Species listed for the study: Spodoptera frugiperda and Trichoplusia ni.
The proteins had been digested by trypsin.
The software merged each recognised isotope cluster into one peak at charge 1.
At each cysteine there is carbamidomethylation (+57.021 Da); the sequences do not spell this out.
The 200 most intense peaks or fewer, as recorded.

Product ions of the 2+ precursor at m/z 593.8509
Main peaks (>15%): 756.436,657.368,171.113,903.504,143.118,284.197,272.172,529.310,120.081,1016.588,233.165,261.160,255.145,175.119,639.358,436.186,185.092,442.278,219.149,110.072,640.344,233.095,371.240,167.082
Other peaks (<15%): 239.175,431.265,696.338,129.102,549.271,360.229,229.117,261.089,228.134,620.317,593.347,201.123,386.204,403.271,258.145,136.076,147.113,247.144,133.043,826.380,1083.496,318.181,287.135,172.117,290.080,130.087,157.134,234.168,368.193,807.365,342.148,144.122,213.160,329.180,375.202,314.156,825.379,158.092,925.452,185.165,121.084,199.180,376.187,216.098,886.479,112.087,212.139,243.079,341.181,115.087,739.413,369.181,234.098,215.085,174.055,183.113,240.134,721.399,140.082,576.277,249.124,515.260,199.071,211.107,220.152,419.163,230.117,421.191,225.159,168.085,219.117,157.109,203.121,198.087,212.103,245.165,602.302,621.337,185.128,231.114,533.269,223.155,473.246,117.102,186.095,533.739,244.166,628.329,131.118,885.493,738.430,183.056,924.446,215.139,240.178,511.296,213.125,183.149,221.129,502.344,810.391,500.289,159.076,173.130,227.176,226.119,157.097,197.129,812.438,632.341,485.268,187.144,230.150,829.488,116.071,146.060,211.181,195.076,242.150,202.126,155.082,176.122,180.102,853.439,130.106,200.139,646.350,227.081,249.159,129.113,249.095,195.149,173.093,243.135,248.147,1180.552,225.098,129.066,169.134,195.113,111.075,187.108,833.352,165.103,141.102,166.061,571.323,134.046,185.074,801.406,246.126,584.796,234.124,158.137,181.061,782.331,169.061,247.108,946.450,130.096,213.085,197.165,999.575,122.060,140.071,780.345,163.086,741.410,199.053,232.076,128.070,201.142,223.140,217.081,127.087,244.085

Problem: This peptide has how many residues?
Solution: 11 amino acid residues.

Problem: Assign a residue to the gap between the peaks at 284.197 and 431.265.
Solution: Difference 147.068, in line with phenylalanine (F) (residue mass 147.068).

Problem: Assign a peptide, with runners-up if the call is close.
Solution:
1. AVLFVQSAVPR [99%]

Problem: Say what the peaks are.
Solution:
- 112.09: imm(R-NH3)
- 120.08: imm(F)
- 121.08: imm(F) 13C
- 129.11: imm(R)
- 143.12: a2
- 144.12: a2 13C
- 157.11: y1-H2O
- 158.09: y1-NH3
- 159.08: int(SA)
- 169.13: int(VP-CO)
- 171.11: b2
- 172.12: b2 13C
- 175.12: y1
- 176.12: y1 13C
- 185.17: int(VL-CO)
- 197.13: int(VP)
- 198.09: int(QS-H2O)
- 200.14: int(VQ-CO)
- 213.16: int(VL)
- 216.10: int(QS)
- 219.15: int(FV-CO)
- 220.15: int(FV-CO) 13C
- 228.13: int(VQ)
- 233.17: int(LF-CO)
- 234.17: int(LF-CO) 13C
- 240.13: int(SAV-H2O)
- 247.14: int(FV)
- 248.15: int(FV) 13C
- 255.15: y2-NH3
- 258.15: int(SAV)
- 261.16: int(LF)
- 272.17: y2
- 284.20: b3
- 287.14: int(QSA)
- 360.23: int(VLF)
- 371.24: y3
- 375.20: int(FVQ)
- 386.20: int(VQSA)
- 403.27: a4
- 431.27: b4
- 442.28: y4
- 500.29: y9-NH3++
- 511.30: y5-H2O
- 529.31: y5
- 639.36: y6-H2O
- 640.34: y6-NH3
- 657.37: y6
- 738.43: y7-H2O
- 739.41: y7-NH3
- 756.44: y7
- 885.49: y8-H2O
- 886.48: y8-NH3
- 903.50: y8
- 1016.59: y9

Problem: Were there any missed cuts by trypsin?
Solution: Missed sites: 0.

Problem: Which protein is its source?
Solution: tryptophan--tRNA ligase (LOC126910655, A0A9R0DLN8, Spodoptera frugiperda), residues 123 to 133 (shared; other genes: 1).